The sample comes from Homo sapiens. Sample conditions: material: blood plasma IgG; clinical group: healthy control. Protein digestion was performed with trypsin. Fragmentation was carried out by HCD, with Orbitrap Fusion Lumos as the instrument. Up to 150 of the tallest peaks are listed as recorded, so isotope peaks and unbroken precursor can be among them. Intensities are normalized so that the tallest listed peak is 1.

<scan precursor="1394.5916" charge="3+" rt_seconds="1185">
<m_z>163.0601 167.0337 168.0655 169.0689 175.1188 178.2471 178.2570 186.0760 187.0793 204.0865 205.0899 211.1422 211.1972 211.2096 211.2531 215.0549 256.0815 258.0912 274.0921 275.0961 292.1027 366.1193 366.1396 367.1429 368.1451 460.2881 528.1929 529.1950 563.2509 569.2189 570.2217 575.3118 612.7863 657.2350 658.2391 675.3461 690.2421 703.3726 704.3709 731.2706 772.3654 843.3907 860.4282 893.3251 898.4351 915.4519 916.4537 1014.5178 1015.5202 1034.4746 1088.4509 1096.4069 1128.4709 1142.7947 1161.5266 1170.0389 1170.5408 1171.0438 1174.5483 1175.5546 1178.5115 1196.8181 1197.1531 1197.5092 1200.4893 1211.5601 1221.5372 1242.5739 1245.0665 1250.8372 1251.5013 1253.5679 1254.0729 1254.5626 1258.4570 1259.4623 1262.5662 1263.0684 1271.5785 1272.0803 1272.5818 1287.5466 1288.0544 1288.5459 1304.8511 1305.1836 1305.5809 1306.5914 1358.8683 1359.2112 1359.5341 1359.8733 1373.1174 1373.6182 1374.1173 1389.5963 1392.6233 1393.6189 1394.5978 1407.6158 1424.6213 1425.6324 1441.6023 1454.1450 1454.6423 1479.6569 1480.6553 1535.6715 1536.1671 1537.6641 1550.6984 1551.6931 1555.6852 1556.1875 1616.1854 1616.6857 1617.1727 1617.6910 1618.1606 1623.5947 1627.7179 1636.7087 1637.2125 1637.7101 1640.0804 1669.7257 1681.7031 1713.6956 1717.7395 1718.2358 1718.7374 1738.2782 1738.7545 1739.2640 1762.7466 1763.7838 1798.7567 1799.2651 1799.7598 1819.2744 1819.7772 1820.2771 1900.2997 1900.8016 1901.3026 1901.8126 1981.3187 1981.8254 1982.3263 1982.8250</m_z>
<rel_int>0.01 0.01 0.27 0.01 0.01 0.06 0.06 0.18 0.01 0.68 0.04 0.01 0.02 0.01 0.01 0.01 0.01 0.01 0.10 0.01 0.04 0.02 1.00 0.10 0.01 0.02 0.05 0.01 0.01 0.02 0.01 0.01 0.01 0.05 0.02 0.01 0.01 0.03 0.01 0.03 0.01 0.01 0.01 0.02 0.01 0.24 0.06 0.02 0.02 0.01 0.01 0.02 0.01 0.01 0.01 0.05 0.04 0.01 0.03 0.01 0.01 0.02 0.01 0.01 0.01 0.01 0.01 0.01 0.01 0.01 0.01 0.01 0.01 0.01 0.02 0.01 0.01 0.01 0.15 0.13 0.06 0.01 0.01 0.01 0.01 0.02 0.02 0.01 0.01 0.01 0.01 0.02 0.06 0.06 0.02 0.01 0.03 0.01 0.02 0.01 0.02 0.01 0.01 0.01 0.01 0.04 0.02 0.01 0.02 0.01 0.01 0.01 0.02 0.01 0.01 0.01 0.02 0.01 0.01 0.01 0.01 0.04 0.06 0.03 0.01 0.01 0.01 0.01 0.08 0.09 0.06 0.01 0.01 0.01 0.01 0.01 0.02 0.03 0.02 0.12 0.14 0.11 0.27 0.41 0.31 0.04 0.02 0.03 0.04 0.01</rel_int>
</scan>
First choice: GLTFQQNASSMC[+57.0215]VPDQDTAIR plus an N-glycan near 1841 Da; its composition is open, taking the precursor as the M+2 isotope peak
Chance of being right: 90%
Neutral mass: 4180.753 Da
Fragment ions: {"366.1396": "HexHexNAc oxonium", "204.0865": "HexNAc oxonium", "168.0655": "HexNAc-2H2O oxonium", "915.4519": "y8", "186.0760": "HexNAc-H2O oxonium", "1271.5785": "Y1^2", "1272.0803": "Y1^2+i", "367.1429": "HexHexNAc oxonium+i", "274.0921": "NeuAc-H2O oxonium", "1373.6182": "Y2^2+i", "916.4537": "y8+i", "1272.5818": "Y1^2+2i", "1373.1174": "Y2^2", "657.2350": "HexHexNAcNeuAc oxonium", "528.1929": "Hex2HexNAc oxonium", "1170.0389": "Y0^2", "1636.7087": "b15", "1479.6569": "y13", "292.1027": "NeuAc oxonium", "1170.5408": "Y0^2+i", "205.0899": "HexNAc oxonium+i", "1174.5483": "y10", "703.3726": "y6", "1637.7101": "b15+i", "1392.6233": "y12", "1014.5178": "y9", "460.2881": "y4", "1305.5809": "y11", "1374.1173": "Y2^2+2i", "1424.6213": "b13", "1480.6553": "y13+i", "658.2391": "HexHexNAcNeuAc oxonium+i", "1015.5202": "y9+i", "169.0689": "HexNAc-2H2O oxonium+i", "1175.5546": "y10+i", "368.1451": "HexHexNAc oxonium+2i", "1393.6189": "y12+i", "1550.6984": "y14", "1171.0438": "Y0^2+2i", "175.1188": "y1", "1551.6931": "y14+i", "187.0793": "HexNAc-H2O oxonium+i", "1425.6324": "b13+i", "529.1950": "Hex2HexNAc oxonium+i", "704.3709": "y6+i", "1306.5914": "y11+i", "275.0961": "NeuAc-H2O oxonium+i"}